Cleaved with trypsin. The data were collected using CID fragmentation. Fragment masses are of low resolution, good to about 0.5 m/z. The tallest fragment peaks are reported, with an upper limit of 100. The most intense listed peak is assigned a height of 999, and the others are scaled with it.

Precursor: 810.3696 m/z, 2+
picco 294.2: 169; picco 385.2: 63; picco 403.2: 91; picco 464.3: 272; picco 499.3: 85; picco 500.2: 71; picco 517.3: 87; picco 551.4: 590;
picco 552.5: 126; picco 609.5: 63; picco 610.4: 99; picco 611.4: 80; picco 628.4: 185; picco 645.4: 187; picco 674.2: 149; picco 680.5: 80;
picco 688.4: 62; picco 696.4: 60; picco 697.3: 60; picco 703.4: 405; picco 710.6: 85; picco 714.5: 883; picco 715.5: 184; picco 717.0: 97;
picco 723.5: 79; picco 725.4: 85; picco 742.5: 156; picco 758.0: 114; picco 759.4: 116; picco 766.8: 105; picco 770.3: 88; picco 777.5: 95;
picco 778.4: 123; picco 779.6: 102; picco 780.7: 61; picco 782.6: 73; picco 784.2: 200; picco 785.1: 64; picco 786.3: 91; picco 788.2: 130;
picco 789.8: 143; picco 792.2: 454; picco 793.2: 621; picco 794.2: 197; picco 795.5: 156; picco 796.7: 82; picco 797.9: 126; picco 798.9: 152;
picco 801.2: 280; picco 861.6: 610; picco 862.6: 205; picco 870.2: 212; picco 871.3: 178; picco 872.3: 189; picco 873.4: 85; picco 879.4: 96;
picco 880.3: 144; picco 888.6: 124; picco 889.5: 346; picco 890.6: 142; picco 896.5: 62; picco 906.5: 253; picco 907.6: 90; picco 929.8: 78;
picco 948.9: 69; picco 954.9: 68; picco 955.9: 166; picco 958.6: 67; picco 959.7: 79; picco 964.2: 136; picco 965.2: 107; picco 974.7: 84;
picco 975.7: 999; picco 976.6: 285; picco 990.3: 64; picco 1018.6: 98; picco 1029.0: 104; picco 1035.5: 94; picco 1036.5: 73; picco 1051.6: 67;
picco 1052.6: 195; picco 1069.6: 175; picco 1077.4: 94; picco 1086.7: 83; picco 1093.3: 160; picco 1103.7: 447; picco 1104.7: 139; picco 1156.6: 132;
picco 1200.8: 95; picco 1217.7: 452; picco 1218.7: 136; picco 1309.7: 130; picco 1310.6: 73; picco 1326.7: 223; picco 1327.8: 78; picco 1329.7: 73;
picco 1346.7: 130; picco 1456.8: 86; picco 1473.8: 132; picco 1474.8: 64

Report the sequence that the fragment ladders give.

The 2+ precursor ion, m/z 810.3696, has neutral mass 1618.725 Da.

y series read C-terminus first; origin at water plus a proton (19.018):
y2 294.2: +275.2 = possibly F + K/Q, or K/Q + M(+15.99) (order not shown)
y4 464.3: +170.1 = possibly A + V, or G + L/I (order not shown)
y5 551.4: +87.1 = S
y6 714.5: +163.1 = Y
y7 861.6: +147.1 = F
y8 975.7: +114.1 = N
y9 1103.7: +128.0 = K/Q
y10 1217.7: +114.0 = N
y11 1346.7: +129.0 = E
Whole peptide (MH+) minus the last y ion: 273.0 = possibly S + W (order not shown)

The b ladder begins at 1.007 (a proton) and is read from the N-terminus:
b(n) 403.2: +402.2 = an unassigned stretch
b(n) 517.3: +114.1 = N
b(n) 645.4: +128.1 = K/Q
b(n) 759.4: +114.0 = N
b(n) 906.5: +147.1 = F
b(n) 1069.6: +163.1 = Y
b(n) 1156.6: +87.0 = S
b(n) 1326.7: +170.1 = possibly A + V, or G + L/I (order not shown)
b(n) 1473.8: +147.1 = F
MH+ - H2O - last b ion: 127.9 = K/Q

These singly charged ions give only part of the sequence: [gap 273.0]EN(K/Q)NFYS[gap 170.1]F(K/Q).

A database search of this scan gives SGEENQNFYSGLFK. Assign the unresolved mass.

273.0: SGE, 273.096 by calculation
170.1: GL, 170.106 by calculation
The peptide's calculated mass is 1618.726 Da.

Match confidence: high
Fragment matches: 294.2 -> y2 +FK, 464.3 -> y4 +GL, 551.4 -> y5 +S, 714.5 -> y6 +Y, 861.6 -> y7 +F, 975.7 -> y8 +N, 1103.7 -> y9 +Q, 1217.7 -> y10 +N, 609.5 -> y10++, 1346.7 -> y11 +E, 403.2 -> b4, 517.3 -> b5 +N, 645.4 -> b6 +Q, 759.4 -> b7 +N, 906.5 -> b8 +F, 1069.6 -> b9 +Y, 1156.6 -> b10 +S, 1326.7 -> b12 +GL, 1473.8 -> b13 +F, 696.4 -> y6-H2O, 958.6 -> y8-NH3, 1329.7 -> y11-NH3, 385.2 -> b4-H2O, 499.3 -> b5-H2O, 889.5 -> b8-NH3, 1051.6 -> b9-H2O, 552.5 -> y5 isotope, 715.5 -> y6 isotope, 862.6 -> y7 isotope, 890.6 -> b8-NH3 isotope, 907.6 -> b8 isotope, 976.6 -> y8 isotope, 1104.7 -> y9 isotope, 1218.7 -> y10 isotope, 1327.8 -> b12 isotope, 1474.8 -> b13 isotope